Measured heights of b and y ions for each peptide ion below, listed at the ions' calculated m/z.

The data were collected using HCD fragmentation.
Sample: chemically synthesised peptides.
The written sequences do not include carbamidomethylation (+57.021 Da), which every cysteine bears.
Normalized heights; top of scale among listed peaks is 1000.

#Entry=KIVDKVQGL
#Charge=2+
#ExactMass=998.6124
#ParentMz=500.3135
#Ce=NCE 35
Peak m/z	I	annotation
132.102	149	y1
189.123	128	y2
242.186	149	b2
317.182	149	y3
341.255	106	b3
406.255	21	b7++
416.250	64	y4
434.766	21	b8++
456.282	277	b4
544.345	149	y5
584.377	64	b5
659.372	319	y6
758.441	1000	y7
811.504	43	b7
871.525	319	y8

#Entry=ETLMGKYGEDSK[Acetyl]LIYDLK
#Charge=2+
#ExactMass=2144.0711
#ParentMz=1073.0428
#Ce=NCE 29
Peak m/z	I	annotation
147.113	290	y1
231.098	280	b2
260.197	860	y2
344.182	570	b3
375.224	440	y3
538.287	1000	y4
651.371	360	y5
691.319	90	b12++
764.455	120	y6
823.402	400	b7
835.935	390	y14++
901.456	390	y15++
957.998	130	y16++
1008.522	120	y17++
1021.593	390	y8
1124.493	110	b10
1265.662	150	y10
1322.684	690	y11
1485.747	690	y12
1670.864	110	y14

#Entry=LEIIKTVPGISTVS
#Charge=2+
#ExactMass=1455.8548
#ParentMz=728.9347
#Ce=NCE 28
Peak m/z	I	annotation
205.118	490	y2
243.134	840	b2
306.166	80	y3
356.218	480	b3
393.198	160	y4
447.787	20	b8++
469.302	190	b4
476.297	160	b9++
506.282	20	y5
532.839	770	b10++
563.304	20	y6
576.355	160	b11++
597.397	80	b5
607.871	10	y12++
626.879	30	b12++
660.356	1000	y7
698.445	140	b6
759.425	40	y8
797.513	730	b7
894.566	30	b8
951.587	510	b9
988.567	110	y10
1064.671	470	b10
1101.651	70	y11
1151.703	110	b11
1214.735	70	y12
1252.751	150	b12

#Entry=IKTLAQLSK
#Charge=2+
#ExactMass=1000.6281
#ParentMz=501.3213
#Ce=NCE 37
Peak m/z	I	annotation
147.113	290	y1
234.145	370	y2
242.186	280	b2
343.234	100	b3
347.229	370	y3
444.779	210	y8++
475.287	190	y4
546.325	430	y5
655.414	70	b6
659.409	340	y6
760.456	1000	y7
888.551	130	y8